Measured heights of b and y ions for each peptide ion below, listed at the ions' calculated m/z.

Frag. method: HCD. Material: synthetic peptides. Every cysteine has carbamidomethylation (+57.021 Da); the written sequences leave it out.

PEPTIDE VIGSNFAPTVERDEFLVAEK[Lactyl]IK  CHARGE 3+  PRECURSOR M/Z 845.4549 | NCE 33
147.113 611 y(1)
213.160 480 b(2)
260.197 264 y(2)
270.181 264 b(3)
357.213 999 b(4)
460.313 258 y(3)
589.356 225 y(4)
660.393 274 y(5)
774.917 319 y(12)++
923.501 679 y(15)++
959.020 541 y(16)++
1032.554 246 y(17)++
1089.576 304 y(18)++
1161.602 787 y(20)++
1386.701 214 b(13)
1662.812 133 b(15)

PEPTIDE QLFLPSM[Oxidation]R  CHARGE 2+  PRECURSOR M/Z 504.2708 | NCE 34
175.119 241 y(1)
242.150 163 b(2)
253.623 148 y(4)++
310.165 13 y(5)++
389.218 175 b(3)
409.186 53 y(3)
506.239 999 y(4)
619.323 182 y(5)
686.387 13 b(6)
766.392 433 y(6)
833.423 194 b(7)
879.476 29 y(7)

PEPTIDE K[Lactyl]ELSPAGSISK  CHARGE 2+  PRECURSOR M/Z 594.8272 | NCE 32
147.113 616 y(1)
234.145 211 y(2)
314.171 37 b(5)++
330.166 999 b(2)
347.229 41 y(3)
349.690 142 b(6)++
434.261 122 y(4)
443.250 328 b(3)
478.258 44 b(9)++
491.282 153 y(5)
530.282 204 b(4)
562.320 25 y(6)
659.372 780 y(7)
698.372 268 b(6)
746.404 792 y(8)
859.488 738 y(9)
988.531 97 y(10)

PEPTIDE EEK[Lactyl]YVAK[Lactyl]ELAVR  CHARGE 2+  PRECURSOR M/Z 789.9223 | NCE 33
175.119 234 y(1)
259.092 40 b(2)
274.187 83 y(2)
345.224 169 y(3)
458.309 171 y(4)
459.209 320 b(3)
587.351 188 y(5)
622.272 23 b(4)
787.467 325 y(6)
858.504 999 y(7)
957.573 778 y(8)
992.494 17 b(7)
1120.636 648 y(9)
1320.752 101 y(10)

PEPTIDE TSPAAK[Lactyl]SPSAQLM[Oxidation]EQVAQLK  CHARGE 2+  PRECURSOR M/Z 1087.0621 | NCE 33
147.113 117 y(1)
260.197 168 y(2)
357.177 217 b(4)
388.255 126 y(3)
428.214 261 b(5)
459.293 350 y(4)
558.361 145 y(5)
628.330 204 b(6)
686.420 127 y(6)
715.362 152 b(7)
729.885 144 y(13)++
815.462 134 y(7)
962.498 128 y(8)
970.484 47 b(10)
993.022 138 y(18)++
1075.582 172 y(9)
1203.640 113 y(10)
1274.677 79 y(11)
1361.709 92 y(12)
1458.762 999 y(13)
1545.794 639 y(14)
1745.910 108 y(15)

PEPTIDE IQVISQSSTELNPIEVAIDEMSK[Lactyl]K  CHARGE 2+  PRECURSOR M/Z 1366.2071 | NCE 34
242.150 999 b(2)
341.218 839 b(3)
347.229 247 y(2)
434.261 112 y(3)
694.344 214 y(5)
809.371 308 y(6)
922.455 208 y(7)
993.492 338 y(8)
1092.561 258 y(9)
1431.740 422 y(12)

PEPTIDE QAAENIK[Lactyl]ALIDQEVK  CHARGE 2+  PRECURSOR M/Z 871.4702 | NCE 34
147.113 400 y(1)
200.103 430 b(2)
246.181 220 y(2)
271.140 323 b(3)
375.224 120 y(3)
400.183 94 b(4)
503.282 356 y(4)
514.226 106 b(5)
618.309 607 y(5)
627.310 75 b(6)
731.393 431 y(6)
844.477 507 y(7)
915.515 968 y(8)
1115.631 999 y(9)
1228.715 175 y(10)
1342.758 246 y(11)
1471.800 74 y(12)
1542.837 91 y(13)

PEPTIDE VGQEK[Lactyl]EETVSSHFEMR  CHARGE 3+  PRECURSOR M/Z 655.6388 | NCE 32
157.097 950 b(2)
175.119 827 y(1)
285.156 433 b(3)
306.159 609 y(2)
360.168 364 y(5)++
372.182 25 b(6)++
403.684 171 y(6)++
414.198 378 b(4)
435.202 215 y(3)
447.200 286 y(7)++
496.735 78 y(8)++
547.258 412 y(9)++
582.270 321 y(4)
611.780 74 y(10)++
614.314 19 b(5)
676.301 305 y(11)++
719.329 154 y(5)
743.357 69 b(6)
776.359 552 y(12)++
806.361 228 y(6)
840.880 225 y(13)++
893.393 999 y(7)
933.420 105 y(15)++
973.447 24 b(8)
992.462 297 y(8)
1093.510 192 y(9)
1222.552 114 y(10)
1351.595 419 y(11)
1659.750 18 b(14)

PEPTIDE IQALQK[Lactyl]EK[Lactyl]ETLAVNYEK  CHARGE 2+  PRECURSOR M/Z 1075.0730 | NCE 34
147.113 157 y(1)
242.150 664 b(2)
276.155 127 y(2)
313.187 999 b(3)
426.271 124 b(4)
439.219 146 y(3)
553.262 386 y(4)
652.330 240 y(5)
723.367 404 y(6)
836.451 153 y(7)
883.488 112 b(7)
937.499 208 y(8)
1066.542 216 y(9)
1266.658 273 y(10)
1395.700 266 y(11)
1595.816 202 y(12)
1723.875 103 y(13)

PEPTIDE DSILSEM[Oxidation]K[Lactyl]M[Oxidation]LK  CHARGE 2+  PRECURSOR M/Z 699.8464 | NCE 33
147.113 342 y(1)
203.066 186 b(2)
260.197 125 y(2)
316.150 523 b(3)
407.232 182 y(3)
429.234 65 b(4)
485.733 53 y(7)++
542.275 110 y(8)++
607.348 126 y(4)
754.384 212 y(5)
883.426 211 y(6)
970.458 999 y(7)
1083.542 444 y(8)

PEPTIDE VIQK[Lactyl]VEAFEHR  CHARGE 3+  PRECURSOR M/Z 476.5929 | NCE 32
156.593 33 y(2)++
175.119 586 y(1)
213.160 441 b(2)
271.171 49 b(4)++
294.648 81 y(4)++
330.167 188 y(5)++
341.218 105 b(3)
385.226 12 b(6)++
394.688 123 y(6)++
441.220 471 y(3)
444.222 226 y(7)++
541.334 246 b(4)
544.280 324 y(8)++
588.289 471 y(4)
608.309 289 y(9)++
627.330 11 b(10)++
640.403 48 b(5)
659.326 708 y(5)
664.852 195 y(10)++
769.445 47 b(6)
788.369 999 y(6)
840.483 1 b(7)
887.437 737 y(7)
1087.553 212 y(8)
1116.594 3 b(9)

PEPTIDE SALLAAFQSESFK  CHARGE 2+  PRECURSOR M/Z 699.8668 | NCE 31
147.113 633 y(1)
159.076 505 b(2)
272.160 999 b(3)
294.181 56 y(2)
381.213 432 y(3)
385.245 150 b(4)
436.711 46 y(7)++
456.282 121 b(5)
507.748 24 y(9)++
510.256 97 y(4)
527.319 11 b(6)
564.290 30 y(10)++
597.288 282 y(5)
656.351 83 y(12)++
674.387 29 b(7)
725.346 217 y(6)
872.415 472 y(7)
889.478 32 b(9)
943.452 617 y(8)
1014.489 941 y(9)
1018.520 72 b(10)
1127.573 168 y(10)
1240.657 63 y(11)